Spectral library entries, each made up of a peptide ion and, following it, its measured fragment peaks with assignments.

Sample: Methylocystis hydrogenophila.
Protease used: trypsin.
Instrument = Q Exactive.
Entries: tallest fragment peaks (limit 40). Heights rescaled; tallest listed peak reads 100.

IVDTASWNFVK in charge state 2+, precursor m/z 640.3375
110.072|5% 120.081|10%(imm. F)
129.102|11%(y1-18) 130.086|4%(y1-17)
136.076|17% 147.113|10%(y1)
159.092|4%(imm. W) 173.092|4%(int(TA))
175.119|5% 183.149|8%
185.165|100%(a2) 201.123|7%
207.113|7% 211.144|7%
213.160|31%(b2) 216.098|4%
217.082|6%(int(DT)) 235.107|4%
246.181|4%(y2) 270.108|4%
288.203|10% 328.186|9%(b3)
393.250|6%(y3) 507.294|9%(y4)
525.769|9% 571.318|4%
693.372|6%(y5) 706.353|5%
727.306|4% 780.402|19%(y6)
822.337|5% 839.386|4%
840.390|7% 851.440|14%(y7)
892.489|11% 952.488|16%(y8)
993.531|3% 1049.506|9%(y9-18)
1067.516|60%(y9) 1166.587|11%(y10)
Reliability: 99%

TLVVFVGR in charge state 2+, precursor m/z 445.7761
70.066|1% 72.082|14%(imm. V)
73.047|4% 74.061|3%(a1)
86.097|9%(imm. L/I) 91.058|2%
101.071|5% 120.081|2%(imm. F)
143.118|3% 149.045|3%
158.092|1%(y1-17) 167.055|2%
169.134|1% 171.149|9%(int(VV-28))
175.119|5%(y1) 185.165|2%(int(LV-28))
187.144|100%(a2) 199.144|5%(int(VV))
213.160|1%(int(LV)) 215.139|58%(b2)
219.150|1%(int(VF-28)) 232.141|3%(y2)
247.144|3%(int(VF)) 269.185|2%
314.185|1%(y3-17) 314.210|8%(b3)
331.209|5%(y3) 341.019|4%
346.212|3%(int(VVF)) 359.028|16%
461.249|1%(y4-17) 478.277|30%(y4)
577.346|46%(y5) 676.414|56%(y6)
789.499|1%(y7)
Reliability: 99%

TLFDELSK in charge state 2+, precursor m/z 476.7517
69.146|2% 70.066|10%
72.082|2% 74.061|7%(a1)
84.045|2%(imm. E-18) 84.081|2%(imm. K-17)
86.097|14%(imm. L/I) 101.071|6%
110.072|1% 120.081|9%(imm. F)
129.102|5%(y1-18) 130.086|1%(y1-17)
142.123|2% 143.118|5%
147.113|4%(y1) 169.133|2%
187.144|100%(a2) 209.140|2%
215.139|17%(b2) 216.134|2%(y2-18)
217.134|5% 233.165|1%
234.145|10%(y2) 237.134|1%
245.077|2%(int(DE)) 245.128|2%
248.161|3% 249.160|1%
263.103|4%(int(FD)) 347.229|6%(y3)
358.160|2%(int(DEL)) 392.145|9%(int(FDE))
458.260|2%(y4-18) 505.229|3%(int(LFDE))
591.299|8%(y5) 708.392|2%
716.445|2% 720.354|1%(y6-18)
738.366|44%(y6) 851.445|3%(y7)
Reliability: 99%

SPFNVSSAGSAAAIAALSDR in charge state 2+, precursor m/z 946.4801
136.076|7% 157.097|12%(a2)
173.129|12% 175.119|19%(y1)
185.093|10%(b2) 233.128|9%
261.124|5% 262.119|8%(int(FN))
314.149|8%(b3-18) 332.160|12%(b3)
359.171|13%(y3-18) 377.179|10%(y3)
401.180|6% 429.176|9%(b4-17)
446.203|37%(b4) 458.238|9%(int(PFNV))
490.261|7%(y4) 500.249|6%
510.234|5% 517.279|18%(a5)
528.246|14%(b5-17) 545.272|33%(b5)
561.299|7%(y5) 632.333|21%(y6)
745.413|7%(y7) 816.453|12%(y8)
887.491|16%(y9) 929.458|5%
937.966|6%(precursor-17^2) 958.532|13%(y10)
1045.558|13%(y11) 1102.586|47%(y12)
1173.621|31%(y13) 1260.652|34%(y14)
1347.688|100%(y15) 1446.760|18%(y16)
1448.735|6% 1560.799|13%(y17)
1561.802|14%(y17 13C) 1708.862|6%
Reliability: 99%